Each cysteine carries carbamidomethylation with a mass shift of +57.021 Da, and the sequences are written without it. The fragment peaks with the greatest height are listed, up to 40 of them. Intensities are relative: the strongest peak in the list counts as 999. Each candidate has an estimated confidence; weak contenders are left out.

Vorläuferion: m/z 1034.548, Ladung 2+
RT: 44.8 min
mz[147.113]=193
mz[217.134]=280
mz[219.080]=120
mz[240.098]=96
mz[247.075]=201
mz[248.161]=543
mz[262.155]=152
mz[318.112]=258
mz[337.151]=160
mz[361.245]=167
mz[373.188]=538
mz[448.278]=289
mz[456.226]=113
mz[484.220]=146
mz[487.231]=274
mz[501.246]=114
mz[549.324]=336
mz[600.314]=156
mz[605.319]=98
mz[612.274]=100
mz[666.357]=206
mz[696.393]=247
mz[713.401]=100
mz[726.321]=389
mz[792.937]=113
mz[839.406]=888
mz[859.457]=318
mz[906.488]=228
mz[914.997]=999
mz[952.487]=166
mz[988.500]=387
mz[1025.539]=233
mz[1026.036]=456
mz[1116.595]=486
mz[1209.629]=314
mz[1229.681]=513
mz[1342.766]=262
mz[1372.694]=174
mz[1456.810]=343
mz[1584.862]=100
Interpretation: (-17.03)-QQPFQNLLKEYFTSLTK
Confidence: high
PTMs: cyclisation to pyroglutamate on the N-terminus
Molecular formula: C97H146N22O28
Intensity explained: 89%
Source protein: Regulator of nonsense transcripts 2 (UPF2, Q9HAU5)
Precursor neutral mass: 2067.081 Da
Identified fragments: {"y1": 147.113, "y2": 248.161, "y3": 361.245, "y4": 448.278, "y5": 549.324, "y6": 696.393, "y7": 859.457, "y8": 988.500, "y9": 1116.595, "y10": 1229.681, "y11": 1342.766, "y12": 1456.810, "y13": 1584.862, "y13++": 792.937, "y15++": 914.997, "b2": 240.098, "b3": 337.151, "b4": 484.220, "b5": 612.274, "b6": 726.321, "b7": 839.406, "b8": 952.487, "b10": 1209.629, "b10++": 605.319, "b11": 1372.694, "y15-NH3++": 906.488, "a4": 456.226, "precursor-H2O++": 1025.539, "precursor-NH3++": 1026.036, "internal-QPF": 373.188, "internal-PFQN": 487.231, "internal-QPFQ": 501.246, "internal-PFQNL": 600.314, "internal-PFQNLL": 713.401}

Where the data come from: Species: Homo sapiens. Conditions of this sample: strain: HEK293T; material: cells; treatment: control immunoprecipitation. The digest was prepared with trypsin. For these spectra the fragmentation method was HCD.